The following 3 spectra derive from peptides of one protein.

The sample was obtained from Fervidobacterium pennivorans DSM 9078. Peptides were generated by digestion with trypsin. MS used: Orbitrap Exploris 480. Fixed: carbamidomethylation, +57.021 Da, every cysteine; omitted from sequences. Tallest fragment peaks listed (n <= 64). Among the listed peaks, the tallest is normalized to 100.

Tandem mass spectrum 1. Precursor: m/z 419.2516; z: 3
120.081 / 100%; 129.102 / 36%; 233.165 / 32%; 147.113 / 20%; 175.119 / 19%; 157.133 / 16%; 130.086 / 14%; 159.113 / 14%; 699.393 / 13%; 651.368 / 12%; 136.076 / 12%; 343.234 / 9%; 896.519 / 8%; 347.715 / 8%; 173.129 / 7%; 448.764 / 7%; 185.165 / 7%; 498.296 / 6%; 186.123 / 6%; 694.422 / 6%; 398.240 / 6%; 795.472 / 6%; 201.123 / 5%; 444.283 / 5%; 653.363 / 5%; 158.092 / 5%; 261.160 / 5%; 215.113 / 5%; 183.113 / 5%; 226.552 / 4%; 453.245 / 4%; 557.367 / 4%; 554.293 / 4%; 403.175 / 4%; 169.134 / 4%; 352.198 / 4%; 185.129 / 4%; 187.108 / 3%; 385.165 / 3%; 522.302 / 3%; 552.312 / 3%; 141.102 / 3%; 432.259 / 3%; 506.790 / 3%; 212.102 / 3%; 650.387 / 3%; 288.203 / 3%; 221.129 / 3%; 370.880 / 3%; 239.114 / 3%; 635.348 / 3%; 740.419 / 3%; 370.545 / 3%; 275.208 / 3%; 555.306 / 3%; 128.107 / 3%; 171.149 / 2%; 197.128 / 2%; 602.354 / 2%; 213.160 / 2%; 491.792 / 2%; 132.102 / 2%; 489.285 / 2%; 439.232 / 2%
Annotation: [(147.113, "y1 +K"), (343.234, "y3 +PV"), (444.283, "y4 +T"), (557.367, "y5 +L"), (694.422, "y6 +H"), (347.715, "y6²⁺"), (795.472, "y7 +T"), (398.240, "y7²⁺"), (896.519, "y8 +T"), (448.764, "y8²⁺"), (498.296, "y9²⁺ +V"), (261.160, "b2 +FI"), (129.102, "y1-H2O"), (130.086, "y1-NH3"), (233.165, "a2"), (169.134, "PV-CO internal"), (173.129, "VT-CO internal"), (183.113, "VT-H2O internal"), (185.165, "IV-CO internal"), (197.128, "PV internal"), (201.123, "VT internal"), (213.160, "IV internal"), (239.114, "TH internal"), (352.198, "THL internal"), (439.232, "VTTH internal"), (453.245, "TTHL internal"), (120.081, "immonium F")]
Likeliest peptide: FIVTTHLTPVK, 99%

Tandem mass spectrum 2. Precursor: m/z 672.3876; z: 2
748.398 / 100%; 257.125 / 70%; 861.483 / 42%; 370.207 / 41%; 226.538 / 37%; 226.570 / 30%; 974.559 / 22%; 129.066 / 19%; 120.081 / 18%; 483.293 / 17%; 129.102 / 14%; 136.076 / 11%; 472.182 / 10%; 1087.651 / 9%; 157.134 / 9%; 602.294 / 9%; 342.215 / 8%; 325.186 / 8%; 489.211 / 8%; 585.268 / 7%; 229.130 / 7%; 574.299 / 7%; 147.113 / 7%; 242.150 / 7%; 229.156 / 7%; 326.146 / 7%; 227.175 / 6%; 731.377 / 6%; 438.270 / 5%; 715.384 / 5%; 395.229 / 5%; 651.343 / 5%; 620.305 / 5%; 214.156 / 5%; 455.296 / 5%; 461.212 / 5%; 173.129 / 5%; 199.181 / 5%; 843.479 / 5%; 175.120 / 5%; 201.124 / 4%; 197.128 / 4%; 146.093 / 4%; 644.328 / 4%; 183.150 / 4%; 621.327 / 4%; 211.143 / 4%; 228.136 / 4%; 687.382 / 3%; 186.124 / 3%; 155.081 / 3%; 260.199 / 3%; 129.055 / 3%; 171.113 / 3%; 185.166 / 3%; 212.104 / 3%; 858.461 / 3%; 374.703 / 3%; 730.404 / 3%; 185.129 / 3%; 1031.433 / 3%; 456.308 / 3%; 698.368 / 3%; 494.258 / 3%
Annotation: [(147.113, "y1 +K"), (260.199, "y2 +L"), (651.343, "y6"), (748.398, "y7 +P"), (374.703, "y7²⁺"), (861.483, "y8 +I"), (974.559, "y9 +I"), (1087.651, "y10 +I"), (129.066, "b2 +GA"), (257.125, "b3 +Q"), (370.207, "b4 +I"), (483.293, "b5 +I"), (129.102, "y1-H2O"), (731.377, "y7-NH3"), (229.130, "a3"), (342.215, "a4"), (455.296, "a5"), (155.081, "PG internal"), (183.150, "IP-CO internal"), (199.181, "II-CO internal"), (211.143, "IP internal"), (212.104, "PGG internal"), (214.156, "QI-CO internal"), (227.175, "II internal"), (242.150, "QI internal"), (325.186, "IPGG internal"), (326.146, "PGGN internal"), (489.211, "PGGNY internal"), (602.294, "PGGNYL internal"), (136.076, "immonium Y")]
Likeliest peptide: GAQIIIPGGNYLK, 99%

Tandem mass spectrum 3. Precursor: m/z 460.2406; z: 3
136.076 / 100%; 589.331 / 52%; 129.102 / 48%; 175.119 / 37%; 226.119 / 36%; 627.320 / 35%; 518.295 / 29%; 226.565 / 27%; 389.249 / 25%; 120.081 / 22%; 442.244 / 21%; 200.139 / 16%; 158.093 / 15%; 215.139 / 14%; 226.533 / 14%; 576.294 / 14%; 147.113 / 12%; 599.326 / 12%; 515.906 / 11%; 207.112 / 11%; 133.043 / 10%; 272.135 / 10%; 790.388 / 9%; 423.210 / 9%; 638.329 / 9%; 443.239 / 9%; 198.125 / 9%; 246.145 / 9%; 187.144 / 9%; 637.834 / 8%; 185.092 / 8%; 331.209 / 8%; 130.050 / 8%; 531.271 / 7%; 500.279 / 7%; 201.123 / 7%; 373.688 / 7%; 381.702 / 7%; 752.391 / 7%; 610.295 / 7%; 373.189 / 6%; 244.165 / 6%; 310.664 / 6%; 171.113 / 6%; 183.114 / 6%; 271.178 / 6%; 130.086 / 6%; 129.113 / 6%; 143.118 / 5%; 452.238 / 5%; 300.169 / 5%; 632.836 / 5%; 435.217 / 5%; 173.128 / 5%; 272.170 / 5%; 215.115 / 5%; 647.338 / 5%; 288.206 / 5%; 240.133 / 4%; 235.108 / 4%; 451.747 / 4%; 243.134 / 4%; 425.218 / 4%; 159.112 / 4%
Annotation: [(175.119, "y1 +R"), (288.206, "y2 +L"), (389.249, "y3 +T"), (518.295, "y4 +E"), (589.331, "y5 +A"), (752.391, "y6 +Y"), (576.294, "y9²⁺ +RNE"), (632.836, "y10²⁺ +I"), (627.320, "b5"), (790.388, "b6 +Y"), (158.093, "y1-NH3"), (271.178, "y2-NH3"), (500.279, "y4-H2O"), (610.295, "b5-NH3"), (200.139, "a2"), (599.326, "a5"), (187.144, "TL-CO internal"), (207.112, "YA-CO internal"), (215.139, "TL internal"), (235.108, "YA internal"), (129.113, "immonium R"), (136.076, "immonium Y")]
Likeliest peptide: NIRNEYAETLR, 99%

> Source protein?
Endonuclease MutS2 (mutS2, H9UAQ2).

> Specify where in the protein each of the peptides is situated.
NIRNEYAETLR (177-187), GAQIIIPGGNYLK (309-321), FIVTTHLTPVK (461-471).

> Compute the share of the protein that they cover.
35 out of 811 residues (4%).